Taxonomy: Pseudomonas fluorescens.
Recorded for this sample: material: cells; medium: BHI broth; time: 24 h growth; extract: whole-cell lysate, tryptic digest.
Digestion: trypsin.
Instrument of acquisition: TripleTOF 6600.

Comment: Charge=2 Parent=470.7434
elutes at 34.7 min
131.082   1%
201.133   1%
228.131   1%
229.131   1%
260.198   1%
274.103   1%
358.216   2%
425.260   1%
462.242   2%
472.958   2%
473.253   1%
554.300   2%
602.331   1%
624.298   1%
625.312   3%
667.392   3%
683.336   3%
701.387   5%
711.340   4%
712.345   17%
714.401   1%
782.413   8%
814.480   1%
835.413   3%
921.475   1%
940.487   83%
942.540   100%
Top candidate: SADLEHIR (strong, 90%)
Mods: none | Chemical formula: C39H65N13O14 | Theoretical neutral mass: 939.4774 Da | Precursor error: -5.5 ppm | Share of listed intensity explained: 40% | Bonds covered: 4 of 7
Annotation: 425.260 = y(3), 554.300 = y(4), 667.392 = y(5), 782.413 = y(6), 274.103 = b(3), 131.082 = a(2), 940.487 = precursor